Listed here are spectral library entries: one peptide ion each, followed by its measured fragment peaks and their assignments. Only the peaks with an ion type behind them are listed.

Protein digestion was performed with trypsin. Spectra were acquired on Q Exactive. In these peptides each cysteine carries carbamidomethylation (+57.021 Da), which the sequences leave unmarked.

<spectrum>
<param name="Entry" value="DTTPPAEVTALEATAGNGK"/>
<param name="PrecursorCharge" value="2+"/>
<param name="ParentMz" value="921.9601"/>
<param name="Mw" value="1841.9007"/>
<ms2>
  <ion mz="1525.793" intensity="999" annotation="y16"/>
  <ion mz="1508.760" intensity="163" annotation="y16-NH3"/>
  <ion mz="1428.710" intensity="62" annotation="y15"/>
  <ion mz="1131.598" intensity="76" annotation="y12"/>
  <ion mz="1032.530" intensity="184" annotation="y11"/>
  <ion mz="931.480" intensity="44" annotation="y10"/>
  <ion mz="860.443" intensity="77" annotation="y9"/>
  <ion mz="666.349" intensity="103" annotation="y14^2+"/>
  <ion mz="618.327" intensity="118" annotation="y7"/>
  <ion mz="547.280" intensity="94" annotation="y6"/>
  <ion mz="494.261" intensity="124" annotation="int PPAEV"/>
  <ion mz="446.236" intensity="128" annotation="y5"/>
  <ion mz="397.207" intensity="120" annotation="int TTPP"/>
  <ion mz="395.193" intensity="225" annotation="int PPAE"/>
  <ion mz="375.200" intensity="156" annotation="y4"/>
  <ion mz="367.197" intensity="40" annotation="int TPPA"/>
  <ion mz="358.175" intensity="29" annotation="y4-NH3"/>
  <ion mz="318.179" intensity="54" annotation="y3"/>
  <ion mz="301.150" intensity="45" annotation="y3-NH3"/>
  <ion mz="300.120" intensity="155" annotation="b3-H2O"/>
  <ion mz="298.140" intensity="190" annotation="int PAE"/>
  <ion mz="266.150" intensity="139" annotation="int PPA"/>
  <ion mz="204.135" intensity="127" annotation="y2"/>
  <ion mz="199.071" intensity="139" annotation="b2-H2O"/>
  <ion mz="189.088" intensity="31" annotation="a2"/>
  <ion mz="173.092" intensity="51" annotation="int TA"/>
  <ion mz="169.098" intensity="237" annotation="int PA"/>
  <ion mz="147.113" intensity="73" annotation="y1"/>
  <ion mz="141.102" intensity="130" annotation="int PA-CO"/>
  <ion mz="130.087" intensity="39" annotation="y1-NH3"/>
  <ion mz="129.102" intensity="134" annotation="y1-H2O"/>
</ms2>
</spectrum>
Probability correct: 99%